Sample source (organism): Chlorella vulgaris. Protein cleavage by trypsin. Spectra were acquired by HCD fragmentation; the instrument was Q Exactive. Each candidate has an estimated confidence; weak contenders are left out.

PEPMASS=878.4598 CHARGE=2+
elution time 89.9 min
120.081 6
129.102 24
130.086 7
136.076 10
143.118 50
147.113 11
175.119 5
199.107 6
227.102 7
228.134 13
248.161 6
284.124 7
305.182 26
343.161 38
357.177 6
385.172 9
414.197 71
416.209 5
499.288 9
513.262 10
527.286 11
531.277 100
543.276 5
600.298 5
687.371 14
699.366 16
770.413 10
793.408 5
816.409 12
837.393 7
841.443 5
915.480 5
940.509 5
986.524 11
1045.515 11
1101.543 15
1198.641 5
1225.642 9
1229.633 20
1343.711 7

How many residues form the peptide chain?
17 amino acid residues.

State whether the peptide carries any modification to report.
Yes. To be listed: carbamidomethylation on the N-terminus.

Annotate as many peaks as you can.
y1 +K 147.11
y2 +T 248.16
y3 +G 305.18
y5 +PE 531.28
y7 +GV 687.37
y8 +E 816.41
y9 +V 915.48
y10 +A 986.52
y11 +D 1101.54
y12 +K 1229.63
y16^2+ 793.41
b2 +(cam)-IG 228.13
b3 +D 343.16
b4 +A 414.20
b5 +I 527.29
b8 +KDA 841.44
b9 +V 940.51
b12 +EGV 1225.64
y1-H2O 129.10
y1-NH3 130.09
y5-H2O 513.26
a1 143.12
a5 499.29
internal PE-CO 199.11
internal PE 227.10
internal PEG 284.12
internal GDAI 357.18
internal PEGT 385.17

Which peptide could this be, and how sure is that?
  (cam)-IGDAIKDAVEGVPEGTK 90%

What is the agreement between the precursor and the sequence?
The calculated m/z equals 878.4598; accordingly, the error equals 0.0 ppm.

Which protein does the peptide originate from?
Antifreeze protein (D9Q98_007846, A0A9D4THN4), residues 135 to 151.